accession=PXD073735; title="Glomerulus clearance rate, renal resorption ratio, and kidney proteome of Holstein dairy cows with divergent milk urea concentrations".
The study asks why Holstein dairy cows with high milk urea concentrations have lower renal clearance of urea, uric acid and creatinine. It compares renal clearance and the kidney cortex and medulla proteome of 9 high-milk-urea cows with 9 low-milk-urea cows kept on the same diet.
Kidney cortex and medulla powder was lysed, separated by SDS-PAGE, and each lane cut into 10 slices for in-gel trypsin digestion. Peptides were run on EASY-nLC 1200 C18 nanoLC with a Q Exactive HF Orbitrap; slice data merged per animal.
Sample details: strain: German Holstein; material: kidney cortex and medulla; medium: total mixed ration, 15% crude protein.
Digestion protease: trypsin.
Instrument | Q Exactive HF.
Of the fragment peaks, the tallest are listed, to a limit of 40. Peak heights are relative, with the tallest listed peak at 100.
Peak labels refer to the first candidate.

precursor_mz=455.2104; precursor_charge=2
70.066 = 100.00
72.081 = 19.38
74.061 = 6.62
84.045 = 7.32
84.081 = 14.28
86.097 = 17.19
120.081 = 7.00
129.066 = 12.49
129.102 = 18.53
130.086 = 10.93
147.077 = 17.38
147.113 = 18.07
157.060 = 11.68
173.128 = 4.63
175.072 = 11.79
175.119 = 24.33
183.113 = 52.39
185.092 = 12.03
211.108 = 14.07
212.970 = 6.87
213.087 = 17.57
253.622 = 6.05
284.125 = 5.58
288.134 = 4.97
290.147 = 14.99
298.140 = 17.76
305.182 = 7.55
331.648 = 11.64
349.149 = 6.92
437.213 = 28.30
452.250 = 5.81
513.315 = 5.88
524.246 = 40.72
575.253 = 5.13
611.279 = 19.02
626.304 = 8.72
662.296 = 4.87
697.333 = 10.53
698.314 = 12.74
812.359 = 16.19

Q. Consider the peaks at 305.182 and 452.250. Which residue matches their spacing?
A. Measured gap 147.068 versus residue mass 147.068: a match to phenylalanine (F).

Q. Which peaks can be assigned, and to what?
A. {"147.11": "y1", "305.18": "y3", "452.25": "y4", "697.33": "y6", "812.36": "y7", "213.09": "b2", "284.13": "b3", "129.10": "y1-H2O", "130.09": "y1-NH3", "185.09": "a2", "70.07": "immonium P", "84.08": "immonium K-NH3", "120.08": "immonium F"}

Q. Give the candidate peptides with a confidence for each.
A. PDAC[Propionamide]FSAK
Probability: 0.99

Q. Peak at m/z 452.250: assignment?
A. The peak at m/z 452.250 belongs to y4, i.e. the last 4 residues (FSAK), charge 1+.

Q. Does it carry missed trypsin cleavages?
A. Zero missed sites.

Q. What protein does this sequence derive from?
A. Non-selective voltage-gated ion channel VDAC1 (VDAC1, P45879), residues 229 to 236.